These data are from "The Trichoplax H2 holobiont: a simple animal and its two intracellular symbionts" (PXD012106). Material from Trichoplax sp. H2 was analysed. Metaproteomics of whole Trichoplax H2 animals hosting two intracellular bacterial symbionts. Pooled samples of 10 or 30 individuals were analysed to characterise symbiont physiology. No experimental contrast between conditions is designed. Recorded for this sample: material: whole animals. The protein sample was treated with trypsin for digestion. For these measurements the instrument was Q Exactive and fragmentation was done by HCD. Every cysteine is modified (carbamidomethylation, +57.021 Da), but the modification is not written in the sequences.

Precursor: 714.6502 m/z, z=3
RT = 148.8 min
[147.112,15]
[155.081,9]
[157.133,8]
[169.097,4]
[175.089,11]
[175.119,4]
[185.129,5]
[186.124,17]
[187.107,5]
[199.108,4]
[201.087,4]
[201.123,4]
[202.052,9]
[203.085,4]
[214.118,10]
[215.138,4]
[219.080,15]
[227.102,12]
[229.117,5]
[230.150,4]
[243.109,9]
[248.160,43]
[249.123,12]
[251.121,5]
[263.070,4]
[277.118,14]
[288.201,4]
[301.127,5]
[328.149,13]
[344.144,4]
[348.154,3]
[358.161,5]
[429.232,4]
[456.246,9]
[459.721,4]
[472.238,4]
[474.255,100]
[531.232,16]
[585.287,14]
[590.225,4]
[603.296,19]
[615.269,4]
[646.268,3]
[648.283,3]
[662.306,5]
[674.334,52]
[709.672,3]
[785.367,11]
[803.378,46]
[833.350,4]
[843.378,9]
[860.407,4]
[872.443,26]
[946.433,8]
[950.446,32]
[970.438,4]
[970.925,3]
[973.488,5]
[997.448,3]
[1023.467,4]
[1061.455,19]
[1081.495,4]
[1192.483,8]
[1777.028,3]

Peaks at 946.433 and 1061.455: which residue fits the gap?
Measured gap 115.022 versus residue mass 115.027: a match to aspartate (D).

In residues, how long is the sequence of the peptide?
A total of 18 residues.

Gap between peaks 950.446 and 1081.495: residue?
The distance between the peaks is 131.049, which fits the residue mass of methionine (M), 131.040.

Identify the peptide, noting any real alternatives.
  AM[+15.9949]NQEKDLDMFEAEPETK	0.99

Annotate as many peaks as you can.
474.255 y4; 674.334 y6; 803.378 y7; 248.160 y2; 950.446 y8; 1061.455 b9; 603.296 y5; 531.232 b9²⁺; 219.080 b2; 147.112 y1; 585.287 y5-H2O; 277.118 int(FE); 328.149 int(PET); 249.123 int(FE-CO); 227.102 int(EP); 785.367 y7-H2O; 155.081 b2-CH4SO; 456.246 y4-H2O; 243.109 int(NQ); 946.433 b8; 229.117 y4-NH3²⁺; 344.144 int(DLD); 230.150 y2-H2O; 201.087 int(EA); 833.350 b7; 1081.495 y9; 199.108 int(EP-CO); 472.238 int(KDLD); 590.225 b5; 348.154 int(FEA)

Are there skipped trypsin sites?
Cleavage did not occur after K6; the total is 1.

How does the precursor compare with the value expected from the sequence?
That is an error of -0.2 ppm, since the calculated m/z is 714.6504.

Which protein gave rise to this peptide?
Retinol dehydrogenase 8 (TRIADDRAFT_63470, B3RJC7, Trichoplax adhaerens), residues 196 to 213.